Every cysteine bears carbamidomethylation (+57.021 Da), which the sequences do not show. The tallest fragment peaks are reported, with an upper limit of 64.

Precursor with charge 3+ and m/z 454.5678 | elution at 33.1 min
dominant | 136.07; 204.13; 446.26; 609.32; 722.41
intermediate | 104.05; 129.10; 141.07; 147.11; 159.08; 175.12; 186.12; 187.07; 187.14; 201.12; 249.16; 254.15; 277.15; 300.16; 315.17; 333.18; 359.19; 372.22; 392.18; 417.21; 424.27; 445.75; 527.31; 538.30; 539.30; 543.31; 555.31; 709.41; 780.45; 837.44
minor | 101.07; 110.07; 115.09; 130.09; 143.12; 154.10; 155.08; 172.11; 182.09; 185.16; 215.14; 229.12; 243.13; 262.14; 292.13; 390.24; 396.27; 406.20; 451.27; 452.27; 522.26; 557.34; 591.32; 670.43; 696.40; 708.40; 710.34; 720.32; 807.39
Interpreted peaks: immonium M at 104.05, y1-H2O at 129.10, y1-NH3 at 130.09, immonium Y at 136.07, y1 at 147.11, b3-H2O^2+ at 175.12, y2 at 262.14, y3 at 359.19, a4 at 396.27, b4 at 424.27, y4 at 522.26, a5 at 527.31, b5 at 555.31, y6 at 710.34, y7 at 807.39
Peptide matches:
- RPLGMPSTYPDK, probability 0.99
Modified residues: none | Formula: C60H96N16O18S | Calculated monoisotopic mass: 1360.6809 Da | Backbone bonds with an ion: 7 of 11 | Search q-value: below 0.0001 | Protein: Elongation of fatty acids protein (TGME49_205350, A0A125YTU8) | Location: 14-25 | Species: Toxoplasma gondii | Precursor neutral mass: 1360.682 Da | Residues the ladder does not order: R1-G4, S7-T8

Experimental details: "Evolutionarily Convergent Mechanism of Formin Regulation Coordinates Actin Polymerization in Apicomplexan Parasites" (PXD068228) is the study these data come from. Sample source (organism): Toxoplasma gondii ME49. Bead-bound proteins boiled in reducing buffer, partly separated on 12% Bis-Tris gel, Coomassie-stained, excised, reduced, alkylated, trypsin-digested in gel; 2 h C18 nanoLC on Orbitrap Eclipse, data-dependent HCD MS2. Recorded for this sample: strain: ME49; extract: in-gel tryptic digest. Digestion: trypsin. MS/MS acquired on Orbitrap Eclipse.